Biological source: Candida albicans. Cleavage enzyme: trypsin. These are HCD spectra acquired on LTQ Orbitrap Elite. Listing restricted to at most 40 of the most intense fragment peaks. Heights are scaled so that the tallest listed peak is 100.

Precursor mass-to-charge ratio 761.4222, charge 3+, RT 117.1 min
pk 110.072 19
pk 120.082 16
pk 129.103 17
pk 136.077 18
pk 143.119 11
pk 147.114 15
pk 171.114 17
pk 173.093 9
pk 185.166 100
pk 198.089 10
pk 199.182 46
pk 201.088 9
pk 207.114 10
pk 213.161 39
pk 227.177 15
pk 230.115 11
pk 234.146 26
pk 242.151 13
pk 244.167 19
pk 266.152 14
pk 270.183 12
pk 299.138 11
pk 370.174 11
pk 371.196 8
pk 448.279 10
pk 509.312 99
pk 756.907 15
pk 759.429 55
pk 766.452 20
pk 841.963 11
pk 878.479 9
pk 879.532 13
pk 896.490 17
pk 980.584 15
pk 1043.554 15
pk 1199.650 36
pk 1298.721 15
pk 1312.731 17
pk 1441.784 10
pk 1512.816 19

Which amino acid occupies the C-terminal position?
K, that is, lysine.

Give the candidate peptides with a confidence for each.
VLGSATAGIAEIGVFHPVDTISK
How sure: very high, 99%

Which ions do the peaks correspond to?
a2 (185.166) | y7 (759.429) | b2 (213.161) | y11 (1199.650) | y2 (234.146) | y14 (1512.816) | imm H (110.072) | int LG (171.114) | y8 (896.490) | y12 (1312.731) | y1-18 (129.103) | imm F (120.082) | y9 (1043.554) | y14^2 (756.907) | y1 (147.114) | int AGI (242.151) | b3 (270.183) | int LG-28 (143.119) | y16^2 (841.963) | int TAG (230.115) | y4 (448.279) | y13 (1441.784) | int AE (201.088) | y8-18 (878.479) | int AT (173.093) | int GIAE (371.196)

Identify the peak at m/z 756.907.
Identity of m/z 756.907: y14^2 - the last 14 residues (AEIGVFHPVDTISK), charge 2+.

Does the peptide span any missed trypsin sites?
None present.

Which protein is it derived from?
Mitochondrial thiamine pyrophosphate carrier 1 (YHM1, A0A1D8PPR4), residues 19 to 41.